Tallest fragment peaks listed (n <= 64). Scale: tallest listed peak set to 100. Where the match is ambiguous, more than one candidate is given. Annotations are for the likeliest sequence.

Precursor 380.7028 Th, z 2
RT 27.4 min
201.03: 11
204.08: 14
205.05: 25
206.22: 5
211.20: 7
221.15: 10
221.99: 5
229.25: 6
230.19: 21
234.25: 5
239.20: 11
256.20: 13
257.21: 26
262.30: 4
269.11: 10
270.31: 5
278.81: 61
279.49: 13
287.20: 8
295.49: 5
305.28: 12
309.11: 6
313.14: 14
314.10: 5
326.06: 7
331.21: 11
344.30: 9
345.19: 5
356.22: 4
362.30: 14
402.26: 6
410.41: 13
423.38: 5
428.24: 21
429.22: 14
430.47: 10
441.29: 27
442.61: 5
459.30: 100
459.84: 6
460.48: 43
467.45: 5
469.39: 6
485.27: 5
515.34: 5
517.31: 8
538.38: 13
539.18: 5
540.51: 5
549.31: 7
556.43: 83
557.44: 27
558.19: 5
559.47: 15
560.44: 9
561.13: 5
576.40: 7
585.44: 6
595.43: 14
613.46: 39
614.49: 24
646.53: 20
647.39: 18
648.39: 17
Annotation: 204.08 y(2); 305.28 y(3); 362.30 y(4); 459.30 y(5); 230.19 y(5)++; 556.43 y(6); 278.81 y(6)++; 613.46 y(7); 205.05 b(2); 344.30 y(4)-H2O; 595.43 y(7)-H2O
Matches:
1) FGPPGTGK | 0.99
Molecular formula: C35H53N9O10; Calculated mass: 759.3915 Da; Precursor mass error: -0.6 ppm; Bonds covered: 6 of 7; Observed mass: 759.391 Da; Cleavage: one end was not made by the enzyme; Order not shown by the fragments: G7-K8

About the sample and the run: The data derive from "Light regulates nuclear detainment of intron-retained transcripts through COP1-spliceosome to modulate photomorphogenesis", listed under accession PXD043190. Taxonomy: Arabidopsis thaliana. Recorded for this sample: genotype: DCS4 overexpression (Flag tag); treatment: immunoprecipitation bait DCS4 (Flag tag). Enzyme: trypsin. Data were collected with HCD fragmentation on Orbitrap Fusion. Fragments were measured at unit resolution, so match them within 0.5 m/z.